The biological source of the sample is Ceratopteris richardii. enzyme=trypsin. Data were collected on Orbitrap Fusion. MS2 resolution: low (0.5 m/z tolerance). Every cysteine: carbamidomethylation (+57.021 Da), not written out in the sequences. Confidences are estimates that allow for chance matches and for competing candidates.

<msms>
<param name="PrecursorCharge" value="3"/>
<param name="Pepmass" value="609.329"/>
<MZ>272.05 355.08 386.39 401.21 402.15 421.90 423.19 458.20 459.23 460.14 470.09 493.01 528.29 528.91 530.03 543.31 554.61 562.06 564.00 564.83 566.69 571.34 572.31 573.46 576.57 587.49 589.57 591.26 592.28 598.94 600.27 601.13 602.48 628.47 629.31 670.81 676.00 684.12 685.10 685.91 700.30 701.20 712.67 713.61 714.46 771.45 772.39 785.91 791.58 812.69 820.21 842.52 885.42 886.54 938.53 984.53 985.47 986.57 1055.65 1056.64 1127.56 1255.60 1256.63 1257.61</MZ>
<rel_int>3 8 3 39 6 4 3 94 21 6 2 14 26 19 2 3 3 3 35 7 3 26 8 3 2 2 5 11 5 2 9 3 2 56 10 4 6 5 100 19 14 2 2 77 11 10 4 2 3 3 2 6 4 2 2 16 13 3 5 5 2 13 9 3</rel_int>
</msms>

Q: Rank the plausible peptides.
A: FPLEVVEAVAAEIGPER, confident

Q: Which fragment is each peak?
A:
| m/z | ion |
|---|---|
| 401.21 | y3+ |
| 402.15 | y3+ isotope |
| 421.90 | y8++ |
| 458.20 | y4+ |
| 459.23 | y4+ isotope |
| 493.01 | b9++ |
| 528.29 | b10++ |
| 564.00 | b11++ |
| 571.34 | y5+ |
| 572.31 | y5+ isotope |
| 628.47 | b12++ |
| 685.10 | b13++ |
| 700.30 | y6+ |
| 701.20 | y6+ isotope |
| 713.61 | b14++ |
| 771.45 | y7+ |
| 772.39 | y7+ isotope |
| 791.58 | y15++ |
| 842.52 | y8+ |
| 885.42 | b8+ |
| 886.54 | b8+ isotope |
| 984.53 | b9+ |
| 1055.65 | b10+ |
| 1255.60 | b12+ |
| 1256.63 | b12+ isotope |

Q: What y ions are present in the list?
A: y3, y4, y5, y6, y7, y8 and y15.

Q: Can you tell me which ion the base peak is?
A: m/z 685.10 is labelled b13++, which refers to the first 13 residues (FPLEVVEAVAAEI), charge 2+.

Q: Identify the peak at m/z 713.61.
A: m/z 713.61 is due to b14++, that is, the first 14 residues (FPLEVVEAVAAEIG), charge 2+.